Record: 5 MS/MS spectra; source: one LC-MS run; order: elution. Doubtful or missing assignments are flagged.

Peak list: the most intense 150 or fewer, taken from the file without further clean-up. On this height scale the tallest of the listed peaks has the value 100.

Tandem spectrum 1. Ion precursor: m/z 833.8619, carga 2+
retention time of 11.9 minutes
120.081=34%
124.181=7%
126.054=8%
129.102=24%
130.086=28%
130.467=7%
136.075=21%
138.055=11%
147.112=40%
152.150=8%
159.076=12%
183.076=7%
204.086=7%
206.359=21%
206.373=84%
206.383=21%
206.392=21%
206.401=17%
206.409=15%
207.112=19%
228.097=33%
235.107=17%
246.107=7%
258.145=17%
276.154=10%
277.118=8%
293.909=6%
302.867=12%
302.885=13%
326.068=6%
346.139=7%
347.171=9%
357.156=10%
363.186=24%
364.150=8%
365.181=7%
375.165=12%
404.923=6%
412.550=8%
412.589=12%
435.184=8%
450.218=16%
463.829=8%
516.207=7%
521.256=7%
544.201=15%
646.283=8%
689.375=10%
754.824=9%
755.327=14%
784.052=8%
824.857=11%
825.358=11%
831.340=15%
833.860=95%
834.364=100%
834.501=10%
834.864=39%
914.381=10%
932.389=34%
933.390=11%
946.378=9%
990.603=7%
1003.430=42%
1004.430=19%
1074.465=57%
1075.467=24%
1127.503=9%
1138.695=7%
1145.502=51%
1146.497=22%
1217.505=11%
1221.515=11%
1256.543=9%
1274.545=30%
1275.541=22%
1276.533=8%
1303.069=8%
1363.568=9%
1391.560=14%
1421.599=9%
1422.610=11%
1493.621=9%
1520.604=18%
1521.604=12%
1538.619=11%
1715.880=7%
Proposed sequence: unknown

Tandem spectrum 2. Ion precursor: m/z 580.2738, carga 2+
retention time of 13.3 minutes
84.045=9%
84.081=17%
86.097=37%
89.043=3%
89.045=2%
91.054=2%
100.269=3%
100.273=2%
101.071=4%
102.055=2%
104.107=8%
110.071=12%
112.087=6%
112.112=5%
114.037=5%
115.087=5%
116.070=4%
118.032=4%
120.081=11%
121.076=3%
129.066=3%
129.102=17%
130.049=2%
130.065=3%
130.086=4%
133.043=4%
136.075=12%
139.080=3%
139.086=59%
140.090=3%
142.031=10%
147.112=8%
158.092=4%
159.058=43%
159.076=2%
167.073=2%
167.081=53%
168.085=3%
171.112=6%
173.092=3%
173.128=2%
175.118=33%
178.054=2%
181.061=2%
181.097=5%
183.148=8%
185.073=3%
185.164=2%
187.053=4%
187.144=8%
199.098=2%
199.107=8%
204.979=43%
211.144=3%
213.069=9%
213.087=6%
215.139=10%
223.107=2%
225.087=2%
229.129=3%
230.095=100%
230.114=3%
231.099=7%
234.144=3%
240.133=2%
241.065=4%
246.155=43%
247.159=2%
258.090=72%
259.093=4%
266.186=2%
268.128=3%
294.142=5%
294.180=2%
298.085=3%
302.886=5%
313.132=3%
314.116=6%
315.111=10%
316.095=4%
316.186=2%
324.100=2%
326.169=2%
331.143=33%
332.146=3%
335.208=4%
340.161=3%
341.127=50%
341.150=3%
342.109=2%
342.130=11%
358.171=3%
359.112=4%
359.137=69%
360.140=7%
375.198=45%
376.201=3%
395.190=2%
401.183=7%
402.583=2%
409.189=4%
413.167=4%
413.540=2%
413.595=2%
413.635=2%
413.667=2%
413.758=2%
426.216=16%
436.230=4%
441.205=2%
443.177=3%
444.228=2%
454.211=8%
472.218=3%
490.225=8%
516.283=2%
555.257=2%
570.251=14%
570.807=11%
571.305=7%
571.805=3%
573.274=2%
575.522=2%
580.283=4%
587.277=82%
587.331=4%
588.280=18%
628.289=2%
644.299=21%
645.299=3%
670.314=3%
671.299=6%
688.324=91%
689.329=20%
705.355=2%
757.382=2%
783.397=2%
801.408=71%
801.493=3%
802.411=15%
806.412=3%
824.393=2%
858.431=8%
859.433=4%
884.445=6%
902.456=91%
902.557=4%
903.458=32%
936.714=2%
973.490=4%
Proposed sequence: (+26.02)-C(+57.02)ATITPDEAR
Assignment confidence: 90%
Modified residues: an acetaldehyde adduct on the N-terminus and carbamidomethylation on C1
Bonds covered: 9 of 9
Taxon: Mus musculus
Stretches of unproven order: none
Explained peaks:
84.045 immonium E-H2O
86.097 immonium L/I
102.055 immonium E
112.087 immonium R-NH3
133.043 immonium C(cam)
158.092 y1-NH3
159.058 a1
171.112 TP-CO internal
173.092 AT internal
175.118 y1
181.097 TP-H2O internal
187.053 b1
187.144 TI-CO internal
199.107 TP internal
213.087 PD internal
215.139 TI internal
229.129 y2-NH3
230.095 a2
231.099 a2 iso1
246.155 y2
247.159 y2 iso1
258.090 b2
259.093 b2 iso1
294.142 y5²⁺
316.186 TIT internal
331.143 a3
332.146 a3 iso1
341.127 b3-H2O
342.130 PDE internal
358.171 y3-NH3
359.137 b3
360.140 b3 iso1
375.198 y3
376.201 y3 iso1
413.167 PDEA internal
443.177 TPDE internal
444.228 a4
454.211 b4-H2O
472.218 b4
490.225 y4
555.257 b5-H2O
570.251 y5-NH3
573.274 b5
587.277 y5
588.280 y5 iso1
671.299 y6-NH3
688.324 y6
689.329 y6 iso1
783.397 y7-H2O
801.408 y7
802.411 y7 iso1
884.445 y8-H2O
902.456 y8
903.458 y8 iso1
973.490 y9

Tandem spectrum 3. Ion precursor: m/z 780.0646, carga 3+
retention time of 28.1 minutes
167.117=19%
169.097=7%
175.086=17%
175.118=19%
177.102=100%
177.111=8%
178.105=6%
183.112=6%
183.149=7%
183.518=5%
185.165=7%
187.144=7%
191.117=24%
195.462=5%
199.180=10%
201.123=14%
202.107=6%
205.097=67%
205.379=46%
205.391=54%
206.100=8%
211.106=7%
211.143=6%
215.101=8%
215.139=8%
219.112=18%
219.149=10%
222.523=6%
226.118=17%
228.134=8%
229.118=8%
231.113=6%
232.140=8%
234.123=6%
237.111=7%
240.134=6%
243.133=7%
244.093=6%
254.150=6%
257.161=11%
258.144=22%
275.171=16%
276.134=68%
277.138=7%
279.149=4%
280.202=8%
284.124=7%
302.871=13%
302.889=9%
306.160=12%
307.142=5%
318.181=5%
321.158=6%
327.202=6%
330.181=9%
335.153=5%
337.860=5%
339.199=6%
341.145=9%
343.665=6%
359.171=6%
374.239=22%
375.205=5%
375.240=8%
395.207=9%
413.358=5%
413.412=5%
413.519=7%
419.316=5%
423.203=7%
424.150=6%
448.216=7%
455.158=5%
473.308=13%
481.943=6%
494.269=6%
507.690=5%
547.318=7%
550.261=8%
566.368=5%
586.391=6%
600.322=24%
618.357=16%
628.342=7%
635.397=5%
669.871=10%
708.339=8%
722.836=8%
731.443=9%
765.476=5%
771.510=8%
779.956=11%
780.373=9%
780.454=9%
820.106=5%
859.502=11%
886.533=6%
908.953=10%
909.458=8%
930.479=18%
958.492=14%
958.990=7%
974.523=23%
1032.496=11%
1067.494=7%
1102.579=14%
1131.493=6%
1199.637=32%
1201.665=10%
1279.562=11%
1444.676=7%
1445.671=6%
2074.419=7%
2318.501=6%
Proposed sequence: GFAFVTFDDHDTVDK(+57.02)IVVQK
Assignment confidence: 75%
Explained peaks:
177.102 a2
178.105 a2 iso1
205.097 b2
206.100 b2 iso1
257.161 y2-H2O
258.144 y2-NH3
275.171 y2
276.134 b3
277.138 b3 iso1
318.181 AFV internal
327.202 VVQ internal
374.239 y3
375.240 y3 iso1
395.207 a4
423.203 b4
473.308 y4
586.391 y5
669.871 y11²⁺
771.510 y6
886.533 y7
908.953 y15²⁺
909.458 y15²⁺ iso1
958.492 y16²⁺
958.990 y16²⁺ iso1
1032.496 b18²⁺
1201.665 y10

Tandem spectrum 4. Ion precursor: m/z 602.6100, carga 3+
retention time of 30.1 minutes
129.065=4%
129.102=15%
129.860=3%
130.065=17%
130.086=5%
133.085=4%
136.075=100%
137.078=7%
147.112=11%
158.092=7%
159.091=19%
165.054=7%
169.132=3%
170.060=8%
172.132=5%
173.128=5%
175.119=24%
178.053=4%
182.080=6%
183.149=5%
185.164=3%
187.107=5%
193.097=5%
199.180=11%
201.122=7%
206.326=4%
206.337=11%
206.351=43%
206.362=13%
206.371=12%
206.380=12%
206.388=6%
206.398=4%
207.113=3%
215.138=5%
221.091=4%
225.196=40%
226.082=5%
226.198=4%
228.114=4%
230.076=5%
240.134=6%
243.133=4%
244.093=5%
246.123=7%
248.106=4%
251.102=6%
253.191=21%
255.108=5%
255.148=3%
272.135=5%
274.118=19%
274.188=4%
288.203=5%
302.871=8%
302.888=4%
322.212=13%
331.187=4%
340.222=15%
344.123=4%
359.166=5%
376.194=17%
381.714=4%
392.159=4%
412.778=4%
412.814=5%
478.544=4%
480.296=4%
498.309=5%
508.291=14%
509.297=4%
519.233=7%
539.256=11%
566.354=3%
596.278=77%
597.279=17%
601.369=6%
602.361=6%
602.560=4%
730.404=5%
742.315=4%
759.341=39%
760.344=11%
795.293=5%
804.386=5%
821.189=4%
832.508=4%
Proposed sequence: (+26.02)-LISWYDNEYGYSNR
Assignment confidence: 90%
Modified residues: an acetaldehyde adduct on the N-terminus
Bonds covered: 8 of 13
Stretches of unproven order: L1-I2, W4-D6, N7-E8, S12-N13
Explained peaks:
136.075 immonium Y
137.078 immonium Y iso1
158.092 y1-NH3
159.091 immonium W
173.128 IS-CO internal
175.119 y1
193.097 YG-CO internal
201.122 IS internal
221.091 YG internal
225.196 a2
226.082 NE-H2O internal
226.198 a2 iso1
230.076 DN internal
244.093 NE internal
246.123 SW-CO internal
251.102 YS internal
253.191 b2
272.135 y2-NH3
274.118 SW internal
322.212 b3-H2O
340.222 b3
359.166 y3-NH3
376.194 y3
508.291 b4-H2O
509.297 b4-H2O iso1
539.256 y4
596.278 y5
597.279 y5 iso1
742.315 y6-NH3
759.341 y6
760.344 y6 iso1
804.386 b6

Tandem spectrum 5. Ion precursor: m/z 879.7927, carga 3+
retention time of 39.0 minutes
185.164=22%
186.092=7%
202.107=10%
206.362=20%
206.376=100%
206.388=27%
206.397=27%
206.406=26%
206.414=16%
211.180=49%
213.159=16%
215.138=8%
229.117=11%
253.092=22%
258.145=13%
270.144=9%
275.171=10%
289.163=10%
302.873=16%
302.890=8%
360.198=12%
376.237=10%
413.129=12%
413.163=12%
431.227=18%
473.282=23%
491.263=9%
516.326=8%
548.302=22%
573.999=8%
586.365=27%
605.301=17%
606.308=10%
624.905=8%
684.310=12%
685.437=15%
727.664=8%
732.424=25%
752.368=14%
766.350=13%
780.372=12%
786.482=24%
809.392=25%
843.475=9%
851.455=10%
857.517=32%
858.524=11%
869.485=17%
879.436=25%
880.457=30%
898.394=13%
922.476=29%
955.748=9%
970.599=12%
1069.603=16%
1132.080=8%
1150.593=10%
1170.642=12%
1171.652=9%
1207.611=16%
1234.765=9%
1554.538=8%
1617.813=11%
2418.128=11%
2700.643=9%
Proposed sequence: (+26.02)-VIHDNFGIVEGLM(+15.99)TTVHAITATQK
Assignment confidence: 85%
Modified residues: an acetaldehyde adduct on the N-terminus and oxidation on M13
Bonds covered: 14 of 23
Stretches of unproven order: V1-H3, V9-E10, L12-M13, T15-V16, A18-I19, T20-T22, Q23-K24
Explained peaks:
211.180 a2
258.145 y2-NH3
275.171 y2
376.237 b3
491.263 b4
548.302 y5
605.301 b5
606.308 b5 iso1
732.424 y7
752.368 b6
809.392 b7
851.455 y8-H2O
869.485 y8
922.476 b8
1069.603 y10
1150.593 b10
1170.642 y11
1171.652 y11 iso1
1207.611 b11

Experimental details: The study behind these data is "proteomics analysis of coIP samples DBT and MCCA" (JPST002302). Origin (species): Mus musculus. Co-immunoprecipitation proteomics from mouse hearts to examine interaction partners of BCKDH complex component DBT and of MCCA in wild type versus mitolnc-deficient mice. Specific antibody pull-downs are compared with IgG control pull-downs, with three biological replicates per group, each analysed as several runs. Sample conditions: genotype: wild type; treatment: IgG control pull-down. Enzymatic digestion was performed using trypsin. Instrument: Q Exactive; fragmentation: HCD.